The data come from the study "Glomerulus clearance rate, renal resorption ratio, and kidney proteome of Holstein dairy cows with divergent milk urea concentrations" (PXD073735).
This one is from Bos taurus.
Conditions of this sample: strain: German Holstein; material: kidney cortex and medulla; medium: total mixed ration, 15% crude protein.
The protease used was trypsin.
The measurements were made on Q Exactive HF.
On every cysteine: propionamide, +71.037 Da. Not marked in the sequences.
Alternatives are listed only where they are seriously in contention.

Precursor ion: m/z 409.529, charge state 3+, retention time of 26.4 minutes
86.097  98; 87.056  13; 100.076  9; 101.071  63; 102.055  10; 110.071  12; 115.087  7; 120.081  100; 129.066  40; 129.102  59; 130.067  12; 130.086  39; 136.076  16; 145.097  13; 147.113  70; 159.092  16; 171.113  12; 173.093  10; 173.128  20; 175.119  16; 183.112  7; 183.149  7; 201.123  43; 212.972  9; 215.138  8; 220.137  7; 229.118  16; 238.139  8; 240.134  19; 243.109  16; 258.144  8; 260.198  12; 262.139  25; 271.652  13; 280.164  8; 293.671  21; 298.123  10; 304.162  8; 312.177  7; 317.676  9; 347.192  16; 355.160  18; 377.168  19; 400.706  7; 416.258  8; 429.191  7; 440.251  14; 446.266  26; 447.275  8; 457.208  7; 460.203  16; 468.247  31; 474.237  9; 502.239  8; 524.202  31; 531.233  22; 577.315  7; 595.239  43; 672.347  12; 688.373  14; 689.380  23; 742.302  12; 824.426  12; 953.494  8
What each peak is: 147.113: y1 +K, 262.139: y2 +D, 377.168: y3 +D, 524.202: y4 +M(+15.99), 595.239: y5 +A, 298.123: y5++, 742.302: y6 +F, 129.102: y1-H2O, 130.086: y1-NH3, 460.203: y4-CH4SO, 240.134: b2-NH3, 120.081: b2-H2O++, 355.160: b3-NH3, 468.247: b4-NH3, 101.071: a1, 201.123: int(DI-CO), 229.118: int(DI), 86.097: imm. L/I
Proposed peptide: QKDIFAM(+15.99)DDK (99%)
Modifications: oxidation on M7
Monoisotopic mass: 1225.5649 Da
Precursor neutral mass: 1225.565 Da
Residues whose order the peaks leave open: Q1-I4